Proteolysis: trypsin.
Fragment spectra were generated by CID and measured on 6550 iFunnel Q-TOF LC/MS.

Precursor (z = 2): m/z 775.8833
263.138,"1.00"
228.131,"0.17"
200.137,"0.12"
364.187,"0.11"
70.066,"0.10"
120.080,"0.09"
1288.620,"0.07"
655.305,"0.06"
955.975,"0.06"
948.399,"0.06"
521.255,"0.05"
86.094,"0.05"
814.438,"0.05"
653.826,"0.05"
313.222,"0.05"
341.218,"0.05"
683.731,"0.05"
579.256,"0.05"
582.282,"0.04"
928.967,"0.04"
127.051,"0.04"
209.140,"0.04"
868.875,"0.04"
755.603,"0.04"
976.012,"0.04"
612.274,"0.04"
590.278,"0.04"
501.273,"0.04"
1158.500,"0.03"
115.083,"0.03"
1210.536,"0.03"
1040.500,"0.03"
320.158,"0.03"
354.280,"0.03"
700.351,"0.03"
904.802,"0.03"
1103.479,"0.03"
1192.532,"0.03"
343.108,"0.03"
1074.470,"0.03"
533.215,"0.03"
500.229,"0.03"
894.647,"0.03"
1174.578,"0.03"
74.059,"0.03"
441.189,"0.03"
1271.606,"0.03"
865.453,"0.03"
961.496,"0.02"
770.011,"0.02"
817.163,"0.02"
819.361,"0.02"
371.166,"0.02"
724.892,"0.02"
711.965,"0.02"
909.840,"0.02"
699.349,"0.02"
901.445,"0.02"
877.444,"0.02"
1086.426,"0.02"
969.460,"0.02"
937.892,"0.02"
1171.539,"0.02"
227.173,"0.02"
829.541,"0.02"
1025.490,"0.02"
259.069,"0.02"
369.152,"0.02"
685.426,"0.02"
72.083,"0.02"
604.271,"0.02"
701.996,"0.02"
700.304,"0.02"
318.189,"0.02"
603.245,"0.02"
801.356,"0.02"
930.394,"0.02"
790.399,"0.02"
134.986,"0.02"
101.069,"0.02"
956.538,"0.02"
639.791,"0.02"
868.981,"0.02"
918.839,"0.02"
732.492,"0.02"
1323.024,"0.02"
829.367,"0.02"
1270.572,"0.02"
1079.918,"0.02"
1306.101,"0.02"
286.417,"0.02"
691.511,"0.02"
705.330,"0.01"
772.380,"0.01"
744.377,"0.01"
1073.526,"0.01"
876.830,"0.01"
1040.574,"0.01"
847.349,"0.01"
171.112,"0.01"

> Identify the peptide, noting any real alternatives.
- NILPC[+57.0215]LEEAFTPF - firm, 98%

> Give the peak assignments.
* 70.066 = imm P
* 74.059 = imm T
* 86.094 = imm L/I
* 120.080 = imm F
* 200.137 = a2
* 227.173 = int IL
* 228.131 = b2
* 263.138 = y2
* 313.222 = a3
* 320.158 = int AFT
* 341.218 = b3
* 364.187 = y3
* 582.282 = y5
* 969.460 = b8
* 1040.500 = b9
* 1192.532 = y10-H2O
* 1210.536 = y10
* 1271.606 = b11-NH3
* 1288.620 = b11

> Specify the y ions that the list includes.
y2, y3, y5 and y10.

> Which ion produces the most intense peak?
The identity of the m/z 263.138 peak is y2: the last 2 residues (PF), charge 1+.

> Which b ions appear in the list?
b2, b3, b8, b9 and b11.

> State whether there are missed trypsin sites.
No.